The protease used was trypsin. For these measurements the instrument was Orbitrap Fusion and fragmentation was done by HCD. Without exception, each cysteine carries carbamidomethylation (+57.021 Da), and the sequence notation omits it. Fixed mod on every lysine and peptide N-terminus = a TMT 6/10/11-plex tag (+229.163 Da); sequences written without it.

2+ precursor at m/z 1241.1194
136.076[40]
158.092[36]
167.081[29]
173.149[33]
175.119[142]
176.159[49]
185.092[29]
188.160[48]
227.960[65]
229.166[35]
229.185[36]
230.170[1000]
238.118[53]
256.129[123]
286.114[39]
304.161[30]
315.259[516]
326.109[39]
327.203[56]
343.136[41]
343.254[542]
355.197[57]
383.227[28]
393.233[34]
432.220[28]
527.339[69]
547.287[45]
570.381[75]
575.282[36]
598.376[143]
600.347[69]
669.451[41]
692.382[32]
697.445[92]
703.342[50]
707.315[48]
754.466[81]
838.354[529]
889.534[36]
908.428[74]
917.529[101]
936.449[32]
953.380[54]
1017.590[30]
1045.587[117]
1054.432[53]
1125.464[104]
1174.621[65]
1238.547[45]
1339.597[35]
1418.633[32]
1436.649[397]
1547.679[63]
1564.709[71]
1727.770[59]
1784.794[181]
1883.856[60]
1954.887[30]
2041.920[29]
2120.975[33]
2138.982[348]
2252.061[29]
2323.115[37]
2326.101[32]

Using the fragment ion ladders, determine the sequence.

The 2+ precursor at m/z 1241.1194 corresponds to a neutral mass of 2480.224 Da.

y ladder, starting at 19.018 for water plus a proton, read from the C-terminus:
y1 175.119: +156.101 = R
y2 304.161: +129.042 = E
y3 432.220: +128.059 = Q
y? 707.315: +275.095 = a gap, perhaps M(+15.99) + Q
y? 838.354: +131.039 = M
y? 953.380: +115.026 = D
y? 1054.432: +101.052 = T
y? 1125.464: +71.032 = A
y? 1238.547: +113.083 = L/I
y? 1339.597: +101.050 = T
y? 1436.649: +97.052 = P
y? 1564.709: +128.060 = Q
y? 1727.770: +163.061 = Y
y? 1784.794: +57.024 = G
y? 1883.856: +99.062 = V
y? 1954.887: +71.031 = A
y? 2041.920: +87.033 = S
y? 2138.982: +97.062 = P
From the last y ion to the whole peptide (MH+): 342.25 = L/I with the terminal +229.16

The b ions, taken from the N-terminus, build up from a proton (1.007):
b1 343.254: +342.247 = L/I with the terminal +229.16
b3 527.339: +184.085 = a gap, perhaps P + S
b4 598.376: +71.037 = A
b5 697.445: +99.069 = V
b6 754.466: +57.021 = G
b7 917.529: +163.063 = Y
b8 1045.587: +128.058 = Q

Combined: LPSAVGYQPTLATDM{275.095}QER. These steps give only the mass of each gap. L is written for L/I.

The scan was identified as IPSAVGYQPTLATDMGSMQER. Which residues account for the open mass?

275.095 Da is GSM, whose residues add up to 275.094.
Calculated mass 2480.224 Da; observed 2480.224 Da.

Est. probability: 99%
Peak labels: y1+ = 175.119 | y2+ = 304.161 | y3+ = 432.220 | y6+ = 707.315 | y7+ = 838.354 | y8+ = 953.380 | y9+ = 1054.432 | y10+ = 1125.464 | y11+ = 1238.547 | y12+ = 1339.597 | y13+ = 1436.649 | y14+ = 1564.709 | y15+ = 1727.770 | y16+ = 1784.794 | y17+ = 1883.856 | y18+ = 1954.887 | y19+ = 2041.920 | y20+ = 2138.982 | b1+ = 343.254 | b3+ = 527.339 | b4+ = 598.376 | b5+ = 697.445 | b6+ = 754.466 | b7+ = 917.529 | b8+ = 1045.587 | y1-NH3+ = 158.092 | y13-H2O+ = 1418.633 | y14-NH3+ = 1547.679 | y20-H2O+ = 2120.975 | a1+ = 315.259 | a4+ = 570.381 | a5+ = 669.451 | a7+ = 889.534 | a8+ = 1017.590 | int(PS-H2O) = 167.081 | int(PS) = 185.092 | int(PSA-H2O) = 238.118 | int(PSA) = 256.129 | int(PSAV) = 355.197 | int(PTLA) = 383.227 | int(PSAVGY) = 575.282 | imm. Y = 136.076 | tag ion = 230.170